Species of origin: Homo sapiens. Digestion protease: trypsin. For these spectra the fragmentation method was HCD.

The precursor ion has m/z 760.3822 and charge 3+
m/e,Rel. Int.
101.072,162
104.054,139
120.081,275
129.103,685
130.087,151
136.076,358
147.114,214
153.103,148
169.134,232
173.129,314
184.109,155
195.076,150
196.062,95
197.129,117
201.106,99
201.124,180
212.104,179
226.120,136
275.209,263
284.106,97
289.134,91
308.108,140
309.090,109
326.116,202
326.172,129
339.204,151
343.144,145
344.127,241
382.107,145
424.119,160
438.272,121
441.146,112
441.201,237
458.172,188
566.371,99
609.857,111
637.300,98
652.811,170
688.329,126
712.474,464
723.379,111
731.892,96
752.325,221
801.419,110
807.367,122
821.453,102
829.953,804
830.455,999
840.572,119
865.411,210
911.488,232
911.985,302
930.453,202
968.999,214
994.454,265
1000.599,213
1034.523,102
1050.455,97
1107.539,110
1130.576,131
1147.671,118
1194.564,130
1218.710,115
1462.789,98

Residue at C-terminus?
Lysine, K.

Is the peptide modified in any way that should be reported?
Yes. Reportable: carbamidomethylation on C12.

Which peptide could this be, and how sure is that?
1) NPMDYPVEDAFC[+57.0215]KPQLVKK: confident, 99%

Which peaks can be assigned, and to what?
101.072 is imm. Q | 104.054 is imm. M | 120.081 is imm. F | 129.103 is y1-H2O | 130.087 is y1-NH3 | 136.076 is imm. Y | 147.114 is y1 | 169.134 is int PV-CO | 184.109 is a2 | 195.076 is b2-NH3 | 197.129 is int PV | 212.104 is b2 | 226.120 is int PQ | 275.209 is y2 | 289.134 is int C[+57.0215]K | 308.108 is int FC[+57.0215] | 326.116 is b3-NH3 | 326.172 is int PVE | 339.204 is int PQL | 343.144 is b3 | 344.127 is int PMD | 438.272 is int PQLV | 441.146 is b4-NH3 | 441.201 is int PVED | 458.172 is b4 | 566.371 is int PQLVK | 609.857 is y10²⁺ | 712.474 is y6 | 723.379 is y12-NH3²⁺ | 731.892 is y12²⁺ | 829.953 is y14²⁺ | 830.455 is y14²⁺ 13C | 840.572 is y7 | 911.488 is y15²⁺ | 911.985 is y15²⁺ 13C | 968.999 is y16²⁺ | 994.454 is b17-NH3²⁺ | 1000.599 is y8 | 1034.523 is y17²⁺ | 1147.671 is y9 | 1218.710 is y10 | 1462.789 is y12

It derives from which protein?
Retinoic acid-induced protein 3 (GPRC5A, Q8NFJ5), residues 273 to 291.